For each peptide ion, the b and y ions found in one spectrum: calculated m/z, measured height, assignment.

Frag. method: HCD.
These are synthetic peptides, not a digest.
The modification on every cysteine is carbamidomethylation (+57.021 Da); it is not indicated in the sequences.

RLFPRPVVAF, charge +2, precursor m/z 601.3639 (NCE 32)
<peaks>
- 166.09  100.00 (y1)
- 237.12  44.26 (y2)
- 335.71  20.28 (b5(2+))
- 417.26  13.27 (b3)
- 433.77  9.92 (b7(2+))
- 483.31  26.49 (b8(2+))
- 518.82  65.58 (b9(2+))
- 532.31  14.37 (y5)
- 670.41  11.53 (b5)
- 785.47  42.24 (y7)
- 932.54  37.70 (y8)
- 1045.62  55.91 (y9)
</peaks>

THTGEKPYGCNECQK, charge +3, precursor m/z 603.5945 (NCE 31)
<peaks>
- 147.11  7.97 (y1)
- 239.11  100.00 (b2)
- 275.17  4.11 (y2)
- 340.16  11.76 (b3)
- 376.19  1.72 (b7(2+))
- 419.66  0.93 (y6(2+))
- 435.20  9.21 (y3)
- 457.72  2.69 (b8(2+))
- 526.23  5.58 (b5)
- 564.24  31.10 (y4)
- 566.25  1.19 (b10(2+))
- 578.23  19.26 (y9(2+))
- 623.27  1.80 (b11(2+))
- 642.28  12.49 (y10(2+))
- 654.32  3.05 (b6)
- 678.29  7.81 (y5)
- 687.79  3.99 (b12(2+))
- 706.80  1.55 (y11(2+))
- 735.31  25.02 (y12(2+))
- 767.81  4.78 (b13(2+))
- 785.83  95.61 (y13(2+))
- 838.32  6.85 (y6)
- 895.34  29.54 (y7)
- 1058.40  10.14 (y8)
- 1155.46  51.81 (y9)
- 1283.55  1.07 (y10)
</peaks>

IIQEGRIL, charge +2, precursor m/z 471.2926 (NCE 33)
<peaks>
- 132.10  4.02 (y1)
- 227.18  14.26 (b2)
- 245.19  2.74 (y2)
- 294.18  0.12 (y5(2+))
- 349.20  30.15 (b6(2+))
- 355.23  2.62 (b3)
- 358.21  2.79 (y6(2+))
- 401.29  1.23 (y3)
- 405.75  0.28 (b7(2+))
- 414.75  2.08 (y7(2+))
- 458.31  30.37 (y4)
- 484.28  0.29 (b4)
- 541.30  0.11 (b5)
- 587.35  38.21 (y5)
- 697.40  10.24 (b6)
- 715.41  100.00 (y6)
- 810.48  0.33 (b7)
- 828.49  15.84 (y7)
</peaks>

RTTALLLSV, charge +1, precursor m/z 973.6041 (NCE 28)
<peaks>
- 543.32  56.20 (b5)
- 656.41  55.66 (b6)
- 769.49  76.12 (b7)
- 856.53  100.00 (b8)
</peaks>

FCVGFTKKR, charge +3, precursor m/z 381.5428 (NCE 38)
<peaks>
- 175.12  53.37 (y1)
- 216.16  1.73 (y3(2+))
- 266.68  10.00 (y4(2+))
- 303.21  20.89 (y2)
- 308.11  6.38 (b2)
- 340.22  8.22 (y5(2+))
- 368.73  27.12 (y6(2+))
- 418.26  6.38 (y7(2+))
- 431.31  25.54 (y3)
- 464.20  0.74 (b4)
- 498.28  1.89 (y8(2+))
- 532.36  52.39 (y4)
- 679.42  16.60 (y5)
- 736.45  100.00 (y6)
- 835.51  8.03 (y7)
</peaks>

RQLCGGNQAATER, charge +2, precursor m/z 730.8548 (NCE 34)
<peaks>
- 175.12  100.00 (y1)
- 304.16  5.91 (y2)
- 398.25  8.07 (b3)
- 493.24  7.04 (b9(2+))
- 558.28  8.01 (b4)
- 615.30  8.78 (b5)
- 672.32  6.74 (b6)
- 786.37  6.41 (b7)
- 903.43  9.50 (y9)
- 914.43  20.08 (b8)
- 985.46  6.81 (b9)
- 1063.46  10.94 (y10)
- 1176.54  12.21 (y11)
- 1286.59  24.26 (b12)
- 1304.60  37.67 (y12)
</peaks>

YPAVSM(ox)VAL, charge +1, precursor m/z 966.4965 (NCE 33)
<peaks>
- 203.14  3.09 (y2)
- 261.12  50.05 (b2)
- 302.21  5.42 (y3)
- 332.16  100.00 (b3)
- 431.23  53.56 (b4)
- 449.24  4.19 (y4)
- 518.26  22.28 (b5)
- 536.27  3.58 (y5)
- 665.30  37.52 (b6)
- 764.36  21.02 (b7)
- 803.43  8.20 (y8)
- 835.40  6.20 (b8)
</peaks>